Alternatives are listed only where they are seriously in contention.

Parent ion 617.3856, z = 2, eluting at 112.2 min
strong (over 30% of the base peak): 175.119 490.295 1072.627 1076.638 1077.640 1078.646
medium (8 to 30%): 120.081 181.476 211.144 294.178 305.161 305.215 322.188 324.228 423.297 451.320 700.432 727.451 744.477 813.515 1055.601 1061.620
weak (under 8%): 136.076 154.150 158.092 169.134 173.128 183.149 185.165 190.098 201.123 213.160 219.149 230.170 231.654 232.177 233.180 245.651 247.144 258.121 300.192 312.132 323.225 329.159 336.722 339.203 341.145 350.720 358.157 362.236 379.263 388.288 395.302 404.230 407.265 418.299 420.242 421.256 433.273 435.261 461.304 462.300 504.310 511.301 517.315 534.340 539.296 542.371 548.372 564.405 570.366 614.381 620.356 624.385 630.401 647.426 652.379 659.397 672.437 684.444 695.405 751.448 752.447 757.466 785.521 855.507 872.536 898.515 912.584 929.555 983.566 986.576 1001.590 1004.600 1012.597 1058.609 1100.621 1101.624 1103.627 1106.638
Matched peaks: 175.119: y1 | 322.188: y2 | 421.256: y3 | 534.340: y4 | 647.426: y5 | 744.477: y6 | 872.536: y7 | 362.236: b1 | 490.295: b2 | 700.432: b4 | 813.515: b5 | 912.584: b6 | 158.092: y1-NH3 | 305.161: y2-NH3 | 404.230: y3-NH3 | 517.315: y4-NH3 | 630.401: y5-NH3 | 727.451: y6-NH3 | 855.507: y7-NH3 | 462.300: a2 | 672.437: a4 | 785.521: a5 | 324.228: internal PLL | 339.203: internal QPL | 423.297: internal PLLV | 570.366: internal PLLVF | 120.081: F immonium | 305.215: intact tag
Ranking:
1. (+304.21)-GQPLLVFR, 0.99
PTMs: a TMTpro tag on the N-terminus
Formula: C52[13C]7H97N13[15N]2O13
Calculated mass: 1232.7566 Da
Precursor mass error: +0.1 ppm
Matched intensity: 38%
Bonds covered: 7 of 7
Neutral mass: 1232.757 Da

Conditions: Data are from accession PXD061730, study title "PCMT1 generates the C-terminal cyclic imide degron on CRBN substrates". The study covers Homo sapiens and Mus musculus. Sample details: run type: fraction series; material: hippocampus; tmt channels: wild type and Crbn knockout mice (4 each); fraction: 7. Proteins were digested with trypsin. The fragmentation method was HCD, and the measurements were made on Orbitrap Eclipse.